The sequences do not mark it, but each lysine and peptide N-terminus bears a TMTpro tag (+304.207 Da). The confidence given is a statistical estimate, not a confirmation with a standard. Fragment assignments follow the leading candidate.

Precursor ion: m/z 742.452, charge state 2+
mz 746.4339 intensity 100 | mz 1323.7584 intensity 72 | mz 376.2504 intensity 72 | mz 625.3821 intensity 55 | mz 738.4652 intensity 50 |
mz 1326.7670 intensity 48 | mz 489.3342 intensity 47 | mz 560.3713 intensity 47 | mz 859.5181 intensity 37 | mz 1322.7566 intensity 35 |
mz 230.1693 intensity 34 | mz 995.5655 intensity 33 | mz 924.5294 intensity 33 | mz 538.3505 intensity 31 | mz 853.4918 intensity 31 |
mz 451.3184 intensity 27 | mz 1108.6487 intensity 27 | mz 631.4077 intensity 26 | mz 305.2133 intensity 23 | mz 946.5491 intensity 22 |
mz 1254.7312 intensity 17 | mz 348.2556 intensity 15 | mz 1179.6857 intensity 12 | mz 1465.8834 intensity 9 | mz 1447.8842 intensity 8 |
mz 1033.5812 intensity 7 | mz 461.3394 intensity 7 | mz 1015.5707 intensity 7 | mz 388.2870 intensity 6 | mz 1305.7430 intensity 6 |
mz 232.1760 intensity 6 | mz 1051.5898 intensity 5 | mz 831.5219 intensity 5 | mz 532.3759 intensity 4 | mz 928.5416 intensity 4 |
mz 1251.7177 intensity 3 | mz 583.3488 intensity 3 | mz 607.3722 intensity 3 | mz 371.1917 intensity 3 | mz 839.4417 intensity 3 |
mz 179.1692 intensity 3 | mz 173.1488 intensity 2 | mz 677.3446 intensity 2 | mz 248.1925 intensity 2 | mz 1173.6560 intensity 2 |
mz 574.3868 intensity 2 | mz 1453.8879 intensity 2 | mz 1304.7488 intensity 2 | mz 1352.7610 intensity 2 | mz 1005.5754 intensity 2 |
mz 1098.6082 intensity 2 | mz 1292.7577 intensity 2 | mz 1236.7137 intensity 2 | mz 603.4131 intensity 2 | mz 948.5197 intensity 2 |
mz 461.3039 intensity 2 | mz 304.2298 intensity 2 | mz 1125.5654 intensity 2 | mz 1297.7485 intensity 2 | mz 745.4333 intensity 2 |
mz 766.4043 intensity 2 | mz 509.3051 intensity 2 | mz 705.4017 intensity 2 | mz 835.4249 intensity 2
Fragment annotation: y1 +K (451.3184); y2 +S (538.3505); y3 +S (625.3821); y4 +I (738.4652); y5 +D (853.4918); y6 +A (924.5294); y7 +A (995.5655); y8 +L (1108.6487); b1 +A (376.2504); b2 +L (489.3342); b3 +A (560.3713); b4 +A (631.4077); b5 +D (746.4339); b6 +I (859.5181); b7 +S (946.5491); b8 +S (1033.5812); y3-H2O (607.3722); b7-H2O (928.5416); b8-H2O (1015.5707); a1 (348.2556); a2 (461.3394); a3 (532.3759); a4 (603.4131); a6 (831.5219); internal LAAD (371.1917); cleaved tag (305.2133)
Candidates:
1. ALAADISSK, 99%
Intensity explained: 70%; Backbone bonds with an ion: 8 of 8; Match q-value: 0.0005; Protein: Delta(3,5)-Delta(2,4)-dienoyl-CoA isomerase, mitochondrial (Ech1, O35459); Position in protein: 258-266; Organism: Mus musculus; Neutral mass: 1482.889 Da; Termini: one end was not made by the enzyme

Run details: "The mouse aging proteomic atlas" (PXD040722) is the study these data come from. Material from Mus musculus was analysed. Sample conditions: strain: C57BL/6J; genotype: wild type; mixed in run: ages 6, 15, 24 and 30 months. The digestion used trypsin. Spectra from Orbitrap Fusion Lumos.